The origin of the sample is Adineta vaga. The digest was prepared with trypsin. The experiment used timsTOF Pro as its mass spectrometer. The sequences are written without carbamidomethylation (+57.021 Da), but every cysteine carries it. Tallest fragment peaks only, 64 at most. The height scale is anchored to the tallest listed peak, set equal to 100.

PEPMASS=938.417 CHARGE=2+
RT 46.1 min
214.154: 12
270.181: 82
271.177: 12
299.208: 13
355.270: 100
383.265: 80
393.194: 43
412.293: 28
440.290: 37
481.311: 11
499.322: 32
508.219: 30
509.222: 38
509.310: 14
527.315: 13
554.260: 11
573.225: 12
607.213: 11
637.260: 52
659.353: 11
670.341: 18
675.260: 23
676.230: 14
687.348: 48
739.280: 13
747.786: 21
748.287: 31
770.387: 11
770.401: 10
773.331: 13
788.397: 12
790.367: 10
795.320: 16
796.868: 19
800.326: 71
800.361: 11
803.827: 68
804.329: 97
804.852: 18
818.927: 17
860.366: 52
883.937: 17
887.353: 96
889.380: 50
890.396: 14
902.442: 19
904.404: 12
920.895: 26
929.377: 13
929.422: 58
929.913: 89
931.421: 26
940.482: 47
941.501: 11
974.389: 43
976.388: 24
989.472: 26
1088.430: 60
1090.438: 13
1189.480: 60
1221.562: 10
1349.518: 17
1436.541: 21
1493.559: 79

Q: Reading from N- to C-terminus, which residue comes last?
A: R (arginine).

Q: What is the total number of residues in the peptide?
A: A total of 17 residues.

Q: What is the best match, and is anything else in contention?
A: VGLIGSCTNSSYEDM[Oxidation]AR, 99%

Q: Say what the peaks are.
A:
393.194	y3
508.219	y4
637.260	y5
800.326	y6
887.353	y7
974.389	y8
1088.430	y9
1189.480	y10
1349.518	y11
675.260	y11²⁺
1436.541	y12
1493.559	y13
803.827	y14²⁺
860.366	y15²⁺
270.181	b3
383.265	b4
440.290	b5
527.315	b6
687.348	b7
788.397	b8
902.442	b9
989.472	b10
795.320	y14-NH3²⁺
509.310	b6-H2O
770.387	b8-H2O
1221.562	b12-H2O
355.270	a4
412.293	a5
499.322	a6
659.353	a7
804.329	y14²⁺ M+1

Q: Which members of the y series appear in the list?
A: y3, y4, y5, y6, y7, y8, y9, y10, y11, y12, y13, y14 and y15.

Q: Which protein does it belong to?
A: Aconitate hydratase, mitochondrial (JYZ213_LOCUS25950, A0A814V1W8, Adineta steineri), residues 392 to 408; number of other genes with the same peptide: 5.